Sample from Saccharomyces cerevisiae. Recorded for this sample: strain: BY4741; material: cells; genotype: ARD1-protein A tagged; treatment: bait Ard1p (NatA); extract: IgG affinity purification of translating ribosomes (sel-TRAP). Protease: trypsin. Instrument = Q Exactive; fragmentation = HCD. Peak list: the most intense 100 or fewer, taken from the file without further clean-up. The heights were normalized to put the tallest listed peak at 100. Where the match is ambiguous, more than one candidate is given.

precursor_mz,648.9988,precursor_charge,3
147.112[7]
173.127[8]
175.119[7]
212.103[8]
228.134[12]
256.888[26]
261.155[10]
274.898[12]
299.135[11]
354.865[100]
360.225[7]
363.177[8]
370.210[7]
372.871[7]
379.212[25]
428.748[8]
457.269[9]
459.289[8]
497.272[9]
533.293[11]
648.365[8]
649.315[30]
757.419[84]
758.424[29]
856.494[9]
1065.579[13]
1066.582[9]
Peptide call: INPDNFSMGIVPNSVVNK
Estimated confidence: 90%
Runners-up: none in contention
Formula: C85H137N23O27S
Calculated mass: 1943.9775 Da
Precursor error: -1.5 ppm
Matched intensity: 49%
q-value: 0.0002
Taxon: Saccharomyces cerevisiae
Neutral mass: 1943.975 Da
Residues the ladder does not order: I1-N2, P3-I10, P12-S14
Fragment ions:
147.11 → y1
261.16 → y2
360.23 → y3
459.29 → y4
757.42 → y7
379.21 → y7(2+)
856.49 → y8
428.75 → y8(2+)
228.13 → b2
370.21 → y7-H2O(2+)
212.10 → int NP
299.14 → int PNS
497.27 → int PNSVV
758.42 → y7 isotope